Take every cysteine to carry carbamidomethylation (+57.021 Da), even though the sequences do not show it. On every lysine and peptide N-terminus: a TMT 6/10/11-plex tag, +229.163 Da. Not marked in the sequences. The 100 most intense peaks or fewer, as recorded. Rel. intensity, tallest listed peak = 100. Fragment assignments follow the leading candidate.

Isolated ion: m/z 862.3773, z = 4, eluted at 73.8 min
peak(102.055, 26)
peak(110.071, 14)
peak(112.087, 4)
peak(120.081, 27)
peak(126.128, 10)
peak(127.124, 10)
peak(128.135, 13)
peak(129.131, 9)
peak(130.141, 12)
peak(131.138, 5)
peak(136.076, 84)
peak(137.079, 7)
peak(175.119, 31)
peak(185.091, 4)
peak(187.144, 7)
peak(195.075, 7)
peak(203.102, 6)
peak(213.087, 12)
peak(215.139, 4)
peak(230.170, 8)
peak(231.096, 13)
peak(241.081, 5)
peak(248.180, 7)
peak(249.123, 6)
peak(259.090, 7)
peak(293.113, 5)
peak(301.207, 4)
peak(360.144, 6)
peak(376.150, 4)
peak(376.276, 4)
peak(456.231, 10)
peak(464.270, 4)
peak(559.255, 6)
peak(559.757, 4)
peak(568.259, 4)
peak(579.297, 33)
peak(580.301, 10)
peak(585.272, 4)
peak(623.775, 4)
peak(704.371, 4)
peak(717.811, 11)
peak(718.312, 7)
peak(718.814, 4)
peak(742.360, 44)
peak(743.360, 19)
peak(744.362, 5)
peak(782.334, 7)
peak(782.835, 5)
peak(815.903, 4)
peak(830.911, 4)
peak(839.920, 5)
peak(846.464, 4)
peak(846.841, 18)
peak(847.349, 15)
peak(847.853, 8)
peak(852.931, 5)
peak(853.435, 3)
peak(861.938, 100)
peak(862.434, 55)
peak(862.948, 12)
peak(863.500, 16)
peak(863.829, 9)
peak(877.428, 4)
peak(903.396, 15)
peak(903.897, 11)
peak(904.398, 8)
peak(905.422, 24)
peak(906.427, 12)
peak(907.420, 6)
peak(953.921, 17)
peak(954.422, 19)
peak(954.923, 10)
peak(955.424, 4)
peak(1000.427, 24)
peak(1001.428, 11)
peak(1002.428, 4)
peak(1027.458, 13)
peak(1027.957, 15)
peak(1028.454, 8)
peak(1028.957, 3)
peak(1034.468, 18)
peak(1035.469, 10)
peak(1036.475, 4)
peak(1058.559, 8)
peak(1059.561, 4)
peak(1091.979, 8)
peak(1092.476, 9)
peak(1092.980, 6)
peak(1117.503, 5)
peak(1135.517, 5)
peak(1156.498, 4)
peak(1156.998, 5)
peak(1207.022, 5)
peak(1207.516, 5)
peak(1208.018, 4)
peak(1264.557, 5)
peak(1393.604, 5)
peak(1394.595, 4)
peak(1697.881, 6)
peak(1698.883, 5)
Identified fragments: y1 +R at 175.119; y4 +SGH at 456.231; y5 +E at 585.272; y9 at 1000.427; y12^2 +YRD at 717.811; y13^2 +E at 782.334; y15^2 +IE at 903.396; y16^2 +T at 953.921; y17^2 +F at 1027.458; y18^2 +E at 1091.979; y19^2 +E at 1156.498; y20^2 +T at 1207.022; b1 +A at 301.207; b2 +Y at 464.270; b3 +D at 579.297; b4 +Y at 742.360; b5 +Y at 905.422; b6 +E at 1034.468; b7 +T at 1135.517; b8 +E at 1264.557; b9 +E at 1393.604; b7-H2O at 1117.503; a5 at 877.428; DP-CO internal at 185.091; TI-CO internal at 187.144; ET-CO internal at 203.102; DP internal at 213.087; TI internal at 215.139; ET internal at 231.096; EE-H2O internal at 241.081; FT internal at 249.123; EE internal at 259.090; YE internal at 293.113; imm E at 102.055; imm H at 110.071; imm R-NH3 at 112.087; imm F at 120.081; imm Y at 136.076; tag ion at 230.170; reporter ion at 126.128; reporter ion at 127.124; reporter ion at 128.135; reporter ion at 129.131; reporter ion at 130.141; reporter ion at 131.138; imm Y isotope at 137.079; b3 isotope at 580.301; y12^2 isotope at 718.312; y12^2 2nd isotope at 718.814; b4 isotope at 743.360; b4 2nd isotope at 744.362; y13^2 isotope at 782.835; y15^2 isotope at 903.897; y15^2 2nd isotope at 904.398; b5 isotope at 906.427; y16^2 isotope at 954.422; y16^2 2nd isotope at 954.923; y16^2 3rd isotope at 955.424; y9 isotope at 1001.428; y9 2nd isotope at 1002.428; y17^2 isotope at 1027.957; y17^2 2nd isotope at 1028.454; y17^2 3rd isotope at 1028.957; b6 isotope at 1035.469; b6 2nd isotope at 1036.475; y18^2 isotope at 1092.476; y18^2 2nd isotope at 1092.980; y19^2 isotope at 1156.998; y20^2 isotope at 1207.516; y20^2 2nd isotope at 1208.018; b9 isotope at 1394.595
What it could be:
  AYDYYETEEFTIEEYRDPCSAESGHR, 0.99
Modified residues: only the fixed ones
Elemental formula: C147[13C]4H213N36[15N]O54S
Intensity explained: 70%
Cleavages seen: 17 of 25
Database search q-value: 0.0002

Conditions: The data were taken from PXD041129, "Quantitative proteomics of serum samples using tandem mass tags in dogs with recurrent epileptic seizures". Sample origin: Canis lupus. Serum proteins reduced, alkylated, acetone precipitated, trypsin digested, TMT six-plex labeled, combined with internal standard pool; nanoLC C18 120 min gradient, Q Exactive Plus DDA Top8. Conditions of this sample: material: serum. Cleaved with trypsin.